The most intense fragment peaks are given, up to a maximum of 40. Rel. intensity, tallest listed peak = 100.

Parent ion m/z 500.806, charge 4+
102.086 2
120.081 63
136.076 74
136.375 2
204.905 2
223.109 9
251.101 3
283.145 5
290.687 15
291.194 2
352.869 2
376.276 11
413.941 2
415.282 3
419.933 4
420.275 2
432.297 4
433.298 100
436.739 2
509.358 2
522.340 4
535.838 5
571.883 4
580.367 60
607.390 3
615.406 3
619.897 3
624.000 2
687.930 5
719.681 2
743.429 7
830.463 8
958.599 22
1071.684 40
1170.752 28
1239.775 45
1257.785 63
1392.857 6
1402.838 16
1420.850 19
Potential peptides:
  (+229.16)-EK(+229.16)LELVSYFGK(+229.16) (confident, 99%)
Theoretical neutral mass: 1999.1962 Da | Matched intensity: 90% | Bond coverage: 8 of 10 | Source protein: 2',3'-cyclic-nucleotide 3'-phosphodiesterase (Cnp, P16330) | Position in protein: 233-243 | Organism: Mus musculus
Ions assigned:
120.081 imm(F)
136.076 imm(Y)
223.109 SY-CO internal
251.101 SY internal
290.687 y3++
376.276 y1
415.282 b3++
433.298 y2
580.367 y3
743.429 y4
830.463 y5
958.599 b4
1071.684 b5
1170.752 b6
1239.775 b7-H2O
1257.785 b7
1392.857 a8
1402.838 b8-H2O
1420.850 b8

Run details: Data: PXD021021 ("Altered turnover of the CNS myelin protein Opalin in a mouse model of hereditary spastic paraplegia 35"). Sample organism: Mus musculus. Sample details: material: brain myelin; mixed conditions: wild type and FA2H knockout at 6, 13 and 17 months. Protease: trypsin. Acquired on LTQ Orbitrap Velos. Processing: isotope clusters collapsed and converted to charge 1; other peaks left as measured.